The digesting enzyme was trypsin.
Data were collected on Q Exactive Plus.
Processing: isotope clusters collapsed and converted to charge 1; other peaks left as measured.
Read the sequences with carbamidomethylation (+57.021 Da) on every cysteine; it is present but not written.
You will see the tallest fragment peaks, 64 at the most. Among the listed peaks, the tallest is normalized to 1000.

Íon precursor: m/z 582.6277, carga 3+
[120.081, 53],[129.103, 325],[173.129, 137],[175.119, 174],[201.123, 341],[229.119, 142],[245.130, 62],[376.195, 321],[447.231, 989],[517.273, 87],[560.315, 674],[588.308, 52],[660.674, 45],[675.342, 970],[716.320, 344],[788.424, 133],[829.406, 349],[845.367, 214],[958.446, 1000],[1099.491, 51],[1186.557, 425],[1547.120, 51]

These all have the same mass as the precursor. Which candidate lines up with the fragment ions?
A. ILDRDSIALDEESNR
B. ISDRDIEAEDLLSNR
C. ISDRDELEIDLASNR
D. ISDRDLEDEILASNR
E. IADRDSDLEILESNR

ISDRDELEIDLASNR (C).

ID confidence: secure, 99%
Fragment annotation:
a2 173.129
y1 175.119
b2 201.123
internal-ID 229.119
y3 376.195
y4 447.231
y5 560.315
y6 675.342
b6 716.320
y7 788.424
b7 829.406
b8 958.446
b10 1186.557